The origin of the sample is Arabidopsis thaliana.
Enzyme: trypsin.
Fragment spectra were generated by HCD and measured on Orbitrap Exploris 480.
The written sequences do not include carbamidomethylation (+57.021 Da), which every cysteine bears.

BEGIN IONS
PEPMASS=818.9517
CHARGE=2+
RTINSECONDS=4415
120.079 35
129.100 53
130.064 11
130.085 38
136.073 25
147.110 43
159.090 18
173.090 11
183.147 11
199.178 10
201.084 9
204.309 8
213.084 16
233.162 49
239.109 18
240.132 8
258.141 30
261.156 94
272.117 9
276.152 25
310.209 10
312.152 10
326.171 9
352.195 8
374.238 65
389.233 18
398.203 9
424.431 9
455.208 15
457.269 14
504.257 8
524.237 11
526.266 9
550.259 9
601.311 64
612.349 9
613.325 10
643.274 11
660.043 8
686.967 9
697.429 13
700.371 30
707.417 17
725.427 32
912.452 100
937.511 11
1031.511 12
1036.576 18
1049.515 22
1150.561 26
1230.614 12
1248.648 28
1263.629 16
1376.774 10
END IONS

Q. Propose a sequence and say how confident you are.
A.
1) LFLLTHPDVPDIEK (prob. 0.99)

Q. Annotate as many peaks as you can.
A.
- y8, 912.452
- b2, 261.156
- b3, 374.238
- y5, 601.311
- y1-H2O, 129.100
- a2, 233.162
- y1, 147.110
- y1-NH3, 130.085
- imm F, 120.079
- b6, 725.427
- y2-H2O, 258.141
- y6, 700.371
- b11, 1248.648
- y10, 1150.561
- y2, 276.152
- y9, 1049.515
- int(TH), 239.109
- y3, 389.233
- b9, 1036.576
- b6-H2O, 707.417
- y11, 1263.629
- int(PD), 213.084
- int(PDIE), 455.208
- a6, 697.429
- y9-H2O, 1031.511
- b8, 937.511
- int(PDV), 312.152
- int(LTH), 352.195
- y4, 504.257

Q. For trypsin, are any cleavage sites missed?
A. Missed sites: 0.

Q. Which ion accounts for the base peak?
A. mz=912.452; ion=y8; description=the last 8 residues (PDVPDIEK), charge 1+

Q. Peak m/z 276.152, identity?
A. The ion observed at m/z 276.152 is y2. It represents the last 2 residues (EK), charge 1+.